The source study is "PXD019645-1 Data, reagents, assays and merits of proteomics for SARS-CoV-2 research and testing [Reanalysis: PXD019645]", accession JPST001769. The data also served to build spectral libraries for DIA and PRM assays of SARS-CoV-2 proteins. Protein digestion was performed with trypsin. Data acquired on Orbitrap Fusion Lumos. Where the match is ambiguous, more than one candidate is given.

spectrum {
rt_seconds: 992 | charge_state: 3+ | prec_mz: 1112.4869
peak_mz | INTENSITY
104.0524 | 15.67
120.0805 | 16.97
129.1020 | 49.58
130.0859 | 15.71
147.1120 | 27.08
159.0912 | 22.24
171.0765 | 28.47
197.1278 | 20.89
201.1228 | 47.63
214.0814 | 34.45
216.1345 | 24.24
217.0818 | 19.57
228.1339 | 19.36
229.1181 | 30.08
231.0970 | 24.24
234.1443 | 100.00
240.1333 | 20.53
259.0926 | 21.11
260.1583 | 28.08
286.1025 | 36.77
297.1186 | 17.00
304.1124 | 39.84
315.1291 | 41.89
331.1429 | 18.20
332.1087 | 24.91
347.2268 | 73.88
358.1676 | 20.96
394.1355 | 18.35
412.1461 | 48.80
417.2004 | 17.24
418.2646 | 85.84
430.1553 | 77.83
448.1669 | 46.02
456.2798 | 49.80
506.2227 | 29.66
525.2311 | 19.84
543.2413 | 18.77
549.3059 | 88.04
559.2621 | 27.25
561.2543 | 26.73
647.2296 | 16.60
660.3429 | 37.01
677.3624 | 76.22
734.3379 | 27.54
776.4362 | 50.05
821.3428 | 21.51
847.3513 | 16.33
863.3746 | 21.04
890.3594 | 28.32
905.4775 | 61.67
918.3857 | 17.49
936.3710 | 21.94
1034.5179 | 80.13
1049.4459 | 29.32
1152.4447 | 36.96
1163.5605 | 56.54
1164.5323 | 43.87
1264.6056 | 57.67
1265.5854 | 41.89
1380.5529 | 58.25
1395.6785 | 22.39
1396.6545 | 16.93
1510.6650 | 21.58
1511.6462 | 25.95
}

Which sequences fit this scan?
{"GSSTDISEDWEKDFDLDMTEEEVQMALSK": "very high, 99%"}

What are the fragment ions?
* 147.11 = y1 +K
* 234.14 = y2 +S
* 347.23 = y3 +L
* 418.26 = y4 +A
* 549.31 = y5 +M
* 677.36 = y6 +Q
* 776.44 = y7 +V
* 905.48 = y8 +E
* 1034.52 = y9 +E
* 1163.56 = y10 +E
* 1264.61 = y11 +T
* 1510.67 = y13 +DM
* 448.17 = b5
* 561.25 = b6 +I
* 129.10 = y1-18
* 130.09 = y1-17
* 216.13 = y2-18
* 201.12 = y4-17(2+)
* 660.34 = y6-17
* 214.08 = b3-18
* 315.13 = b4-18
* 430.16 = b5-18
* 543.24 = b6-18
* 217.08 = TD internal
* 228.13 = VQ internal
* 229.12 = DI internal
* 231.10 = TE internal
* 259.09 = EE internal
* 286.10 = STD-18 internal
* 304.11 = STD internal
* 331.14 = QMA internal
* 332.11 = SED internal
* 417.20 = STDI internal
* 506.22 = KDFD internal
* 104.05 = Imm-M
* 120.08 = Imm-F
* 159.09 = Imm-W

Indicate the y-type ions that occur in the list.
y1, y2, y3, y4, y5, y6, y7, y8, y9, y10, y11 and y13.

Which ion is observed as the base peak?
The ion observed at m/z 234.1443 is y2. It represents the last 2 residues (SK), charge 1+.